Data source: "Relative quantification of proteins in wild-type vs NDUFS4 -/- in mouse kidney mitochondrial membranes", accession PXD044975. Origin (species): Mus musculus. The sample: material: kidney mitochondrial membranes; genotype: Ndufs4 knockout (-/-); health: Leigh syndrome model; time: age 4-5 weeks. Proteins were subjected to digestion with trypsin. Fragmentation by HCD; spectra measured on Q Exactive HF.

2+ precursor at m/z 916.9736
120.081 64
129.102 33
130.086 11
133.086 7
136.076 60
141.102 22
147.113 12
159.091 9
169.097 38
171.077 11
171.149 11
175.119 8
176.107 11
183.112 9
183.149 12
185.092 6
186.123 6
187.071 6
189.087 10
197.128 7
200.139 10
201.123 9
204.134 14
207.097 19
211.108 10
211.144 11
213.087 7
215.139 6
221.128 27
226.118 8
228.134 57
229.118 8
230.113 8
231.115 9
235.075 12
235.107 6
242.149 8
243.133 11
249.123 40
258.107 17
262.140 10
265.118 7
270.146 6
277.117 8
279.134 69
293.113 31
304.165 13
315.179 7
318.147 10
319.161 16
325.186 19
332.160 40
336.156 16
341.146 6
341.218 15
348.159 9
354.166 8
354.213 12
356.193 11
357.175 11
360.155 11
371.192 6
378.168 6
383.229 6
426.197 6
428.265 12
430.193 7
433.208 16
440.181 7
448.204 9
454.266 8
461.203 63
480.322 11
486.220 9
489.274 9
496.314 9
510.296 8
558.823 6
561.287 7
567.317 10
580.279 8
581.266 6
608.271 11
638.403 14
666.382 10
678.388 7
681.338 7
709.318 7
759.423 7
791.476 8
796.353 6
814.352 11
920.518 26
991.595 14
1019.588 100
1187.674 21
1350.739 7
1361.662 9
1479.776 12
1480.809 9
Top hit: KGPAPLNLEVPAYEFTS
Confidence: almost certain
PTMs: none | Formula: C85H129N19O26 | Monoisotopic mass: 1831.9356 Da | Bonds covered: 11 of 16 | Protein: Cytochrome b-c1 complex subunit Rieske, mitochondrial (Uqcrfs1, Q9CR68) | Location: 251-267 | Peptide ends: one end was not made by the enzyme | Stretches of unproven order: K1-G2, P3-A4, P5-N7, T16-S17
Fragment assignments:
120.081 → F immonium
136.076 → Y immonium
169.097 → b2-NH3
186.123 → b2
189.087 → y2-H2O
207.097 → y2
226.118 → int. GPA
325.186 → int. PLN
332.160 → int. PAY
336.156 → y3-H2O
341.218 → int. LNL
354.166 → y3
354.213 → b4
357.175 → int. NLE
360.155 → int. EFT-H2O
378.168 → int. EFT
440.181 → int. YEF
461.203 → int. PAYE
510.296 → b10++
558.823 → b11++
567.317 → int. PLNLE
608.271 → int. PAYEF
666.382 → int. PLNLEV
678.388 → b7
709.318 → int. PAYEFT
791.476 → b8
796.353 → y7-H2O
814.352 → y7
920.518 → b9
991.595 → a10
1019.588 → b10
1187.674 → b12
1350.739 → b13
1479.776 → b14